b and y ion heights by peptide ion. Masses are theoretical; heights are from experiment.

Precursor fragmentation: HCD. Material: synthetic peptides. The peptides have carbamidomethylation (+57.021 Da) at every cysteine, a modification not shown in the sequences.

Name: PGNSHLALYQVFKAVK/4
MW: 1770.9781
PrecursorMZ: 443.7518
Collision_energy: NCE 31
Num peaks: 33
147.113 57 y1
155.081 11 b2
159.113 4 y3^2
246.181 18 y2
247.111 60 b5^2
269.124 4 b3
296.694 11 y5^2
303.653 46 b6^2
317.218 46 y3
339.172 60 b7^2
346.229 8 y6^2
356.156 6 b4
395.714 82 b8^2
445.313 34 y4
477.246 39 b9^2
491.790 29 y8^2
493.215 82 b5
509.609 8 b14^3
541.275 51 b10^2
548.332 22 y9^2
558.982 42 y15^3
583.850 39 y10^2
590.809 8 b11^2
592.382 100 y5
606.299 10 b6
640.392 17 y11^2
677.337 34 b7
691.450 55 y6
790.421 48 b8
819.509 23 y7
953.484 12 b9
982.572 18 y8
1081.542 9 b10

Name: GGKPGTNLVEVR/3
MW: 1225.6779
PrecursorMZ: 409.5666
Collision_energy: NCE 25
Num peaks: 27
115.050 2 b2
175.119 8 y1
202.119 1 y3^2
243.145 4 b3
249.637 1 b6^2
251.653 7 y4^2
274.187 32 y2
306.659 5 b7^2
308.195 2 y5^2
340.198 1 b4
363.201 5 b8^2
365.216 1 y6^2
397.219 2 b5
403.230 100 y3
492.777 5 y9^2
498.267 9 b6
502.298 82 y4
556.825 3 y10^2
585.336 1 y11^2
612.310 48 b7
615.382 14 y5
725.394 22 b8
729.425 2 y6
824.462 1 b9
830.473 1 y7
887.495 1 y8
984.547 1 y9

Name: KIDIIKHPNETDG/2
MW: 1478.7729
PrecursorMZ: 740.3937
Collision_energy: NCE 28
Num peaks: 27
191.066 6 y2
242.186 19 b2
292.114 6 y3
357.213 35 b3
421.157 4 y4
470.297 26 b4
530.319 13 b9^2
535.199 5 y5
562.291 3 y10^2
583.381 38 b5
594.840 45 b10^2
619.804 24 y11^2
632.252 100 y6
645.364 45 b11^2
676.346 28 y12^2
702.878 79 b12^2
711.476 35 b6
769.311 52 y7
848.535 31 b7
897.406 41 y8
945.588 2 b8
1010.490 38 y9
1059.631 4 b9
1123.574 21 y10
1188.674 3 b10
1238.601 48 y11
1351.685 11 y12

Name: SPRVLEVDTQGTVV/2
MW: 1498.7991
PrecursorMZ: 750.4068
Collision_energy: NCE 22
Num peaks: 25
118.086 1 y1
217.155 34 y2
318.202 4 y3
341.193 4 b3
375.224 11 y4
440.262 6 b4
448.745 2 b8^2
499.269 2 b9^2
503.282 8 y5
553.346 14 b5
563.299 15 b10^2
591.809 22 b11^2
604.330 8 y6
642.333 100 b12^2
682.388 20 b6
691.867 96 b13^2
719.357 13 y7
781.457 46 b7
818.425 5 y8
896.484 17 b8
947.468 5 y9
997.531 14 b9
1125.590 30 b10
1182.611 14 b11
1283.659 29 b12

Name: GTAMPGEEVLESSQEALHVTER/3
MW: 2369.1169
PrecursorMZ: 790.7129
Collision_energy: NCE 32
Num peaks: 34
159.076 5 b2
175.119 10 y1
230.114 43 b3
304.162 3 y2
321.172 4 y5^2
361.154 7 b4
377.714 1 y6^2
405.209 24 y3
413.233 3 y7^2
458.207 1 b5
477.754 2 y8^2
504.278 19 y4
585.299 5 y10^2
628.815 9 y11^2
641.337 34 y5
693.336 11 y12^2
749.878 15 y13^2
799.413 12 y14^2
825.458 18 y7
863.934 9 y15^2
928.455 6 y16^2
954.500 14 y8
956.966 16 y17^2
983.465 1 b19^2
1005.492 100 y18^2
1071.013 5 y19^2
1082.559 11 y9
1106.531 1 y20^2
1169.591 14 y10
1256.623 33 y11
1385.666 25 y12
1498.750 20 y13
1597.818 4 y14
1912.925 1 y17

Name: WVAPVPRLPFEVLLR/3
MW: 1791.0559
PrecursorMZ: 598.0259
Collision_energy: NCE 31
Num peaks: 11
175.119 5 y1
286.155 18 b2
357.192 7 b3
401.287 1 y3
500.355 1 y4
620.382 11 y10^2
669.916 4 y11^2
718.443 72 y12^2
753.961 100 y13^2
803.496 18 y14^2
873.519 2 y7

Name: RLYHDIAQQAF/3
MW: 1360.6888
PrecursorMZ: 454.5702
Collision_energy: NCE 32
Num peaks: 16
166.086 100 y1
217.132 4 b3^2
237.123 11 y2
285.661 6 b4^2
343.174 85 b5^2
399.716 61 b6^2
433.256 8 b3
435.235 89 b7^2
499.264 69 b8^2
563.294 16 b9^2
570.315 11 b4
598.812 2 b10^2
685.342 52 b5
798.426 23 b6
869.463 45 b7
997.521 21 b8

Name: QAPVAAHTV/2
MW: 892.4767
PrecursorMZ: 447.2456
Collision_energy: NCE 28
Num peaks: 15
110.071 10 H immonium
118.086 1 y1
200.103 31 b2
219.134 11 y2
297.156 2 b3
338.182 12 b7^2
347.698 100 y7^2
356.193 23 y3
383.216 2 y8^2
388.706 6 b8^2
427.230 13 y4
498.267 50 y5
597.336 21 y6
694.388 96 y7
765.425 3 y8

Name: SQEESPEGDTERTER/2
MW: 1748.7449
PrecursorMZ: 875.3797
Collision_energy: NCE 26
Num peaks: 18
175.119 50 y1
216.098 16 b2
304.162 7 y2
345.140 8 b3
405.209 14 y3
482.228 20 y8^2
561.215 21 b5
561.310 18 y4
595.276 28 y10^2
638.792 100 y11^2
703.313 60 y12^2
767.834 14 y13^2
787.310 19 b7
791.401 96 y6
959.359 50 b9
963.449 31 y8
1189.449 8 b11
1575.641 36 b14

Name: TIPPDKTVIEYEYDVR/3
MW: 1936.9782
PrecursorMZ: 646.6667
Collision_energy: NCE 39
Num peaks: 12
175.119 64 y1
215.139 33 b2
274.187 100 y2
389.214 6 y3
552.278 22 y4
681.320 27 y5
844.384 29 y6
882.441 26 b15^2
973.426 22 y7
1086.510 15 y8
1185.579 10 y9
1286.626 12 y10

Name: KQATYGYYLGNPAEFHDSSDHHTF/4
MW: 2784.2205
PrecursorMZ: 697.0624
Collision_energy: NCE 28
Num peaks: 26
110.071 17 H immonium
166.086 34 y1
267.134 7 y2
404.193 14 y3
429.246 4 b4
488.232 15 b8^2
509.548 16 y13^3
541.252 18 y4
547.562 4 y14^3
573.285 3 b10^2
592.309 6 b5
615.252 5 y10^2
649.330 32 b6
763.818 87 y13^2
812.394 79 b7
820.840 24 y14^2
830.343 8 y7
849.351 100 y15^2
905.893 35 y16^2
945.370 8 y8
975.457 62 b8
987.424 11 y17^2
1082.429 7 y9
1088.541 5 b9
1145.563 5 b10
1229.497 6 y10

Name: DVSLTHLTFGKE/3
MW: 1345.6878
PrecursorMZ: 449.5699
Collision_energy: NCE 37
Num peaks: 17
148.060 79 y1
167.092 22 y3^2
215.103 100 b2
276.155 90 y2
302.135 7 b3
333.177 93 y3
416.222 58 y7^2
434.232 11 b8^2
466.745 33 y8^2
480.245 49 y4
523.287 6 y9^2
566.803 6 y10^2
581.293 70 y5
600.325 10 b11^2
694.377 57 y6
831.436 22 y7
932.484 19 y8

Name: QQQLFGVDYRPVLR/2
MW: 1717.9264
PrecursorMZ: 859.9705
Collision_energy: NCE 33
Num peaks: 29
175.119 52 y1
257.124 27 b2
288.203 6 y2
385.183 21 b3
387.271 1 y3
459.761 1 y7^2
484.324 37 y4
498.267 9 b4
537.806 4 y9^2
611.341 6 y10^2
640.425 3 y5
645.336 5 b5
667.883 5 y11^2
702.357 2 b6
731.912 7 y12^2
772.915 2 b13^2
795.941 5 y13^2
801.425 4 b7
803.489 100 y6
916.452 12 b8
918.516 8 y7
1017.584 1 y8
1074.605 9 y9
1221.674 7 y10
1235.617 8 b10
1334.758 4 y11
1431.738 1 b12
1462.817 3 y12
1544.822 9 b13

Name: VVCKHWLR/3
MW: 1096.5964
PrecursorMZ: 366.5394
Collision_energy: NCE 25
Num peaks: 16
175.119 7 y1
199.144 7 b2
237.645 1 y3^2
288.203 6 y2
306.174 8 y4^2
312.668 1 b5^2
359.175 1 b3
370.222 7 y5^2
405.708 1 b6^2
450.237 100 y6^2
474.282 21 y3
499.771 86 y7^2
611.341 34 y4
624.329 1 b5
739.436 9 y5
899.467 1 y6